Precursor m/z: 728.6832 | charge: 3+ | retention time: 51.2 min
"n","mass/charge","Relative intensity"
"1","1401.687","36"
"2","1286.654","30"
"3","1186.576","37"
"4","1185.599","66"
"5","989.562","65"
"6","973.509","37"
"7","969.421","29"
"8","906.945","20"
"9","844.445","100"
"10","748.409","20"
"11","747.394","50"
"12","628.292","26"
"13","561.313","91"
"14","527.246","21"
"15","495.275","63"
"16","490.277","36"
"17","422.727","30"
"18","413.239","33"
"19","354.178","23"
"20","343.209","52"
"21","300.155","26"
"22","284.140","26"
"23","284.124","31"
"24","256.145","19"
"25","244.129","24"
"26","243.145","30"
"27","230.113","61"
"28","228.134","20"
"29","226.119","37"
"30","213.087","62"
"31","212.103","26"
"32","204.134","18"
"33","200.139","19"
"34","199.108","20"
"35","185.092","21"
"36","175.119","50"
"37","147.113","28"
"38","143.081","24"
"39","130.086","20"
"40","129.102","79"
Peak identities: b2 143.081 | y1 175.119 | b3-H2O 226.119 | b3 244.129 | PDA internal 284.124 | y3 343.209 | b4-H2O 354.178 | y7++ 422.727 | y4 490.277 | PDAKD internal 527.246 | y5 561.313 | PDAKDT internal 628.292 | y6 747.394 | y7 844.445
Leading candidate: AATQPDAKDTPDEPWAFPAR 90%
Molecular formula: C97H142N26O32; Monoisotopic mass: 2183.0283 Da; Error: -0.3 ppm; Explained intensity: 40%; Cleavages seen: 8 of 19; Protein: Staphylococcal nuclease domain-containing protein 1 (SND1, Q7KZF4); Residues: 64-83; Organism: Homo sapiens; Order not shown by the fragments: Q4-E13, P18-A19

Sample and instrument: Derived from Homo sapiens. Experimental condition: clinical group: histologically normal; time: fetal; material: gut; extract: basic reversed-phase peptide fractionation; method: basic reversed-phase fractionation, LTQ Orbitrap Elite; fraction: 05. Frag. method: HCD.